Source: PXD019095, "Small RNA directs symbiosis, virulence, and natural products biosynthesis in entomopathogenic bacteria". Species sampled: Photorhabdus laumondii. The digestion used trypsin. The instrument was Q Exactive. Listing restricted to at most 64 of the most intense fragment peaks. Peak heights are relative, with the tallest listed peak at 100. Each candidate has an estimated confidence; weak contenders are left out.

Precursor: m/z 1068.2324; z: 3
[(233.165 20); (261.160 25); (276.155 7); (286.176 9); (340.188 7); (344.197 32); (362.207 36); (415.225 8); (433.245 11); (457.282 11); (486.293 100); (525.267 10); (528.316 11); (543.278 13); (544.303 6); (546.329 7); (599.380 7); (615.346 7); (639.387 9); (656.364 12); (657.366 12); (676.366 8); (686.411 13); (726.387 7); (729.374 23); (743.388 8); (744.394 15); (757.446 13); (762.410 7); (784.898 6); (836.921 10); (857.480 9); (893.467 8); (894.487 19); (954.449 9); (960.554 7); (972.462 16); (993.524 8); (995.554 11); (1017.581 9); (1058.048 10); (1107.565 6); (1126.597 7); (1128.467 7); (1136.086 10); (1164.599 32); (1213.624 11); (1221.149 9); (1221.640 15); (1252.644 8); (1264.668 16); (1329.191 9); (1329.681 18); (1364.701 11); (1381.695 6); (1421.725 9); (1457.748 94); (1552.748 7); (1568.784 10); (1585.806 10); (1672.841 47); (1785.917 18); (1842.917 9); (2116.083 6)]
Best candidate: LFTLAESLGGVESLISQPFSMTHASIPLEK (99%)
Formula: C145H232N34O45S; Precursor mass error: +3.8 ppm; Intensity explained: 80%; Backbone bonds with an ion: 23 of 29; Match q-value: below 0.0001; Source protein: Aminotransferase class I/II-fold pyridoxal phosphate-dependent enzyme (GPY51_20790, A0A6L9JU52); Residues the ladder does not order: L1-F2, S13-L14, P18-F19, T22-H23, P27-L28, E29-K30
Peaks accounted for: 233.165 = a2, 261.160 = b2, 276.155 = y2, 286.176 = internal-TLA, 340.188 = internal-PLE, 344.197 = b3-H2O, 362.207 = b3, 415.225 = internal-TLAE, 433.245 = internal-FTLA, 457.282 = b4-H2O, 486.293 = y4, 528.316 = b5-H2O, 546.329 = b5, 599.380 = y5, 657.366 = b6-H2O, 686.411 = y6, 729.374 = y13++, 744.394 = b7-H2O, 757.446 = y7, 762.410 = b7, 784.898 = y14-NH3++, 836.921 = y15++, 857.480 = b8-H2O, 893.467 = y16++, 993.524 = y18++, 995.554 = y9, 1058.048 = y19++, 1107.565 = y20++, 1126.597 = y10, 1136.086 = y21++, 1164.599 = y22++, 1213.624 = y11, 1221.149 = y23++, 1221.640 = y23++ isotope, 1264.668 = y24++, 1329.191 = y25++, 1329.681 = y25++ isotope, 1364.701 = y26++, 1457.748 = y13, 1568.784 = y14-NH3, 1585.806 = y14, 1672.841 = y15, 1785.917 = y16